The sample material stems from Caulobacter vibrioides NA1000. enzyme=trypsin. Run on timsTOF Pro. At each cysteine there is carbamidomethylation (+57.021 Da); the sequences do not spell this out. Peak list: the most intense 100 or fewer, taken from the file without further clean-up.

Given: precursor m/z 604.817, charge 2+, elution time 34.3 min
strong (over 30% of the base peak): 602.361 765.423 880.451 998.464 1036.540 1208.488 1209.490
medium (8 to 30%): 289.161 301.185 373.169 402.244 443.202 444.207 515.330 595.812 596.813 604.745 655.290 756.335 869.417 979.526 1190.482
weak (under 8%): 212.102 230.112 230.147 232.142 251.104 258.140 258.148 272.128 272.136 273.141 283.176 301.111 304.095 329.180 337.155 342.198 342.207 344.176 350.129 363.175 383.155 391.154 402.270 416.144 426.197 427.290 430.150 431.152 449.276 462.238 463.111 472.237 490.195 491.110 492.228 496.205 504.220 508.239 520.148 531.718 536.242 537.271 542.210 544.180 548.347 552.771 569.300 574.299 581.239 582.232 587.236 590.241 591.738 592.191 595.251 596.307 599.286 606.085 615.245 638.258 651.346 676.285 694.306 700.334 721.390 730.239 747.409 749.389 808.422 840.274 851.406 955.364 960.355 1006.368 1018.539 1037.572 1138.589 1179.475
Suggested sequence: ATGVDYSILGGR 99%
PTMs: none; Elemental formula: C52H85N15O18; Calculated mass: 1207.6197 Da; Cleavages seen: 10 of 11; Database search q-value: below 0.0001; Protein match: Methionine import ATP-binding protein MetN (metN, Q9A502); Organism: Caulobacter vibrioides; Neutral mass: 1207.619 Da; Order taken from the database: G11-R12
Assignments:
- 880.451: y8
- 765.423: y7
- 602.361: y6
- 1036.540: y10
- 402.244: y4
- 515.330: y5
- 289.161: y3
- 301.185: a4
- 595.812: p-H2O²⁺
- 979.526: y9
- 373.169: TGVD internal
- 426.197: b5-H2O
- 329.180: b4
- 747.409: y7-H2O
- 1018.539: y10-H2O
- 212.102: b3-H2O
- 569.300: y11²⁺
- 694.306: b7
- 230.112: b3
- 232.142: y2
- 272.136: y3-NH3
- 676.285: b7-H2O
- 251.104: YS internal
Probable second peptide in the scan: LVEITYEGMR [z=2] - y5 655.290, y6 756.335, y7 869.417, y8 998.464